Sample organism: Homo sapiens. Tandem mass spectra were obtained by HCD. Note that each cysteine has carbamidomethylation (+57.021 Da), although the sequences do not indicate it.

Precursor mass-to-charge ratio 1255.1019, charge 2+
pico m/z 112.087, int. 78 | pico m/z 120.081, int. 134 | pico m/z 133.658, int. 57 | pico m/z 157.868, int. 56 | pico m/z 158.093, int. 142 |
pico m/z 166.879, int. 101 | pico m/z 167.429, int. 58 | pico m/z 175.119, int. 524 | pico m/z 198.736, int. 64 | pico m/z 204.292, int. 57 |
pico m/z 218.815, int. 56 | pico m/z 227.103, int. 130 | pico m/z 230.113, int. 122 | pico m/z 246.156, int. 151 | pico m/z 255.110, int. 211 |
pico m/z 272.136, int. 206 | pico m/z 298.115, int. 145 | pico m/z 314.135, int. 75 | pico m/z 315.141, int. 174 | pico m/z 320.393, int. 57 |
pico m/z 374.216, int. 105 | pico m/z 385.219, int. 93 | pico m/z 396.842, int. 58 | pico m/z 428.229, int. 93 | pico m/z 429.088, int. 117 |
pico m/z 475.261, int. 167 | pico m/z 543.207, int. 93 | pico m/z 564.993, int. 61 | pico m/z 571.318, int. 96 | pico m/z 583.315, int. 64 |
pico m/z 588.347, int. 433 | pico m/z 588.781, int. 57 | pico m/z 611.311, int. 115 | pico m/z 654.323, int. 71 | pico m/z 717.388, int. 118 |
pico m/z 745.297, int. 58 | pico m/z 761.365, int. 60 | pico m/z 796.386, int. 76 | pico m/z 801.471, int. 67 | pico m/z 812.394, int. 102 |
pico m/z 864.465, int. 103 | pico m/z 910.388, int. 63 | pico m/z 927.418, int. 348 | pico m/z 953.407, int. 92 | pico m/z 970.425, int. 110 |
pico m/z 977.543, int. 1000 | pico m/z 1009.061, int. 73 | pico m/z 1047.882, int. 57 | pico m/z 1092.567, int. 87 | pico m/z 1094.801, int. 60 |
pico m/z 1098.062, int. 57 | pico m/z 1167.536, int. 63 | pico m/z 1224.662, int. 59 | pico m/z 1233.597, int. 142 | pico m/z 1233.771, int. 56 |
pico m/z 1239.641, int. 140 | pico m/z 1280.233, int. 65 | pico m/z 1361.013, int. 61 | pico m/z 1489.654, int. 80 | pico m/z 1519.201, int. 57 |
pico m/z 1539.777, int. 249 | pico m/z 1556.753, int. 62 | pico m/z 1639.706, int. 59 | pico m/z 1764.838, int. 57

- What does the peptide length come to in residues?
  Peptide length = 23 residues.

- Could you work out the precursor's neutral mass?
  It is 2508.189 Da, since (m/z − 1.00728) × 2 gives that value.

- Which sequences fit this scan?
  [Carbamyl]-N[Deamidated]RIPESGGDNSVFDIFELTGAAR (firm, 99%)

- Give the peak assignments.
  {"y9": 977.543, "y1": 175.119, "y6": 588.347, "y14": 1539.777, "b2": 315.141, "y5": 475.261, "y2": 246.156, "b2-NH3": 298.115, "y1-NH3": 158.093, "y11": 1239.641, "immonium F": 120.081, "int(PE)": 227.103, "int(TGA)": 230.113, "y7": 717.388, "y11-H2O++": 611.311, "b9": 970.425, "y4": 374.216, "y8": 864.465, "y6-NH3": 571.318, "int(PESGGD)": 543.207, "b3": 428.229, "b9-NH3": 953.407, "y10": 1092.567, "immonium R-NH3": 112.087, "int(PES)": 314.135, "b5": 654.323}

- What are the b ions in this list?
  b2, b3, b5 and b9.

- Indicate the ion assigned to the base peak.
  That's y9 at m/z 977.543, in other words the last 9 residues (IFELTGAAR), charge 1+.

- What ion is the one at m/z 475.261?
  You are looking at y5 at m/z 475.261, which corresponds to the last 5 residues (TGAAR), charge 1+.